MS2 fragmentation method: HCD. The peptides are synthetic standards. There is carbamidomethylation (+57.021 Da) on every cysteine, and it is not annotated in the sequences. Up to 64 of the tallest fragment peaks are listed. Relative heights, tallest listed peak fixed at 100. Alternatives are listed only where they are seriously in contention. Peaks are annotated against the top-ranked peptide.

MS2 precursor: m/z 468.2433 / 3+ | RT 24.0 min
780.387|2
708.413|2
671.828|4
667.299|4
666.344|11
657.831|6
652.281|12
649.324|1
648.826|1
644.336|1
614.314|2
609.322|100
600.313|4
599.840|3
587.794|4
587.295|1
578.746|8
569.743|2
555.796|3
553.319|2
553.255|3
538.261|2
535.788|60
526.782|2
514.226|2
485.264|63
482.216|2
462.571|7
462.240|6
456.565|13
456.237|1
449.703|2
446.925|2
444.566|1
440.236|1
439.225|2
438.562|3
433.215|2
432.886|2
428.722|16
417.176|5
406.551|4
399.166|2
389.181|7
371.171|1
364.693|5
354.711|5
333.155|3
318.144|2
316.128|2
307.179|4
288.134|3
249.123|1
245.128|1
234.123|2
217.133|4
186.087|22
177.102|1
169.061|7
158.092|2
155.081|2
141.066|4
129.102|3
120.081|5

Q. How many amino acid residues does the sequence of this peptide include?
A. Residue count: 13.

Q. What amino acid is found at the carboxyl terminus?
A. Arginine (R).

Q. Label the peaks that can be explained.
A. y6 2+ = 307.18 | y7 2+ = 364.69 | y8 2+ = 428.72 | y9 2+ = 485.26 | y10 2+ = 535.79 | y11 2+ = 609.32 | y11 3+ = 406.55 | y12 2+ = 666.34 | y12 3+ = 444.57 | b2 = 186.09 | b3 = 333.16 | y10-H2O 2+ = 526.78 | y11-H2O 2+ = 600.31 | y12-NH3 2+ = 657.83 | b2-NH3 = 169.06 | b3-NH3 = 316.13 | b4-NH3 = 417.18 | a2 = 158.09 | precursor-H2O 3+ = 462.24 | precursor-NH3 3+ = 462.57 | internal-GP = 155.08 | internal-FT = 249.12 | imm. F = 120.08

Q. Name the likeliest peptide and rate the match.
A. {"ANFTLQDRGAGPR": "99%"}